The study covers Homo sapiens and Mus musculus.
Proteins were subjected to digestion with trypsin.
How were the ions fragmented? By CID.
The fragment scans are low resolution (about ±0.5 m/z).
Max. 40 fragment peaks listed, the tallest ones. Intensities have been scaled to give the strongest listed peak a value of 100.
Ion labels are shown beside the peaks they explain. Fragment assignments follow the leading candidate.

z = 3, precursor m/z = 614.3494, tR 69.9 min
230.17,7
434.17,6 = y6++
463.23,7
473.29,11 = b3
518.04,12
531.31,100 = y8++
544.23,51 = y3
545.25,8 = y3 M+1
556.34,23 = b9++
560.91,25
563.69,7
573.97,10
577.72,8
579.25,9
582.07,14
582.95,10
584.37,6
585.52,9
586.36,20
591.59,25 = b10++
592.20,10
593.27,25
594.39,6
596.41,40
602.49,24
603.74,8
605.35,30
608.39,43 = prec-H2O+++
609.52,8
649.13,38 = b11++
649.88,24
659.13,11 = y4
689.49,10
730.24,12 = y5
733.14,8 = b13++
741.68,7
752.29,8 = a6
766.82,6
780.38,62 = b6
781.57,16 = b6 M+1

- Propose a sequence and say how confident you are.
    [TMT6plex]-GEGPPLPPHADPAK[TMT6plex] - very high

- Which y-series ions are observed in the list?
  y3, y4, y5, y6 and y8.

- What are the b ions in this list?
  b3, b6, b9, b10, b11 and b13.